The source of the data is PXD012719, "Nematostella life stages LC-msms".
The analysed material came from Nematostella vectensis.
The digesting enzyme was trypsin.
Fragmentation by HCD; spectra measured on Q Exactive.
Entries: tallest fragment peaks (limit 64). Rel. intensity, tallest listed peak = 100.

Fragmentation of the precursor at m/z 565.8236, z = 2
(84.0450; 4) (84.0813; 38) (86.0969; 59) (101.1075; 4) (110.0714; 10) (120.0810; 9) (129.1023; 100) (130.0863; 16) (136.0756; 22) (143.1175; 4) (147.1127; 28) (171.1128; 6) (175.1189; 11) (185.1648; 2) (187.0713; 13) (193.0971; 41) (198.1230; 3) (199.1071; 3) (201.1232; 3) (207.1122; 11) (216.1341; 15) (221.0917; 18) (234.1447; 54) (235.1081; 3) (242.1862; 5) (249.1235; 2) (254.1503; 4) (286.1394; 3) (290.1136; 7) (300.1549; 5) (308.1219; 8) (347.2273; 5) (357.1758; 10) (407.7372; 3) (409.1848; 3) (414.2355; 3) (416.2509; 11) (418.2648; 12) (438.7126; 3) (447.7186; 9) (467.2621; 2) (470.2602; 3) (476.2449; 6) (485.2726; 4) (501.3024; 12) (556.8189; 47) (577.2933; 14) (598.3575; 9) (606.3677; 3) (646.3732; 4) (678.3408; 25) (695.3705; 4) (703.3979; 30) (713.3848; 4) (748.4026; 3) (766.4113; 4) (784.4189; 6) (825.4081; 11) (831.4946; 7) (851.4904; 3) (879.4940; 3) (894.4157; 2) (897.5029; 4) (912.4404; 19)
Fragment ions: 147.1127: y(1); 234.1447: y(2); 347.2273: y(3); 418.2648: y(4); 646.3732: y(6); 703.3979: y(7); 831.4946: y(8); 416.2509: y(8)++; 501.3024: y(10)++; 187.0713: b(2); 300.1549: b(3); 485.2726: b(5); 598.3575: b(6); 713.3848: b(7); 784.4189: b(8); 897.5029: b(9); 129.1023: y(1)-H2O; 130.0863: y(1)-NH3; 216.1341: y(2)-H2O; 407.7372: y(8)-NH3++; 467.2621: b(5)-H2O; 695.3705: b(7)-H2O; 766.4113: b(8)-H2O; 879.4940: b(9)-H2O; 556.8189: precursor-H2O++; 143.1175: int(GL-CO); 171.1128: int(GL); 201.1232: int(IS); 242.1862: int(LK); 286.1394: int(GLD); 357.1758: int(GLDA); 414.2355: int(KGLD); 84.0450: imm(E-H2O); 84.0813: imm(K-NH3); 86.0969: imm(L/I); 101.1075: imm(K)
Assignment: EGLKGLDAISK
Certainty: 0.99
PTMs: none
Theoretical neutral mass: 1129.6343 Da
Precursor mass error: -1.5 ppm
Matched intensity: 68%
Bonds covered: 10 of 10
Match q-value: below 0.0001
Order not fixed by the main ion series: none
Likely interfering peptide: GYSFTTTAER (2+, m/z 566.77): 175.1189: y(1); 221.0917: b(2); 308.1219: b(3); 476.2449: y(4); 577.2933: y(5); 678.3408: y(6); 825.4081: y(7); 912.4404: y(8)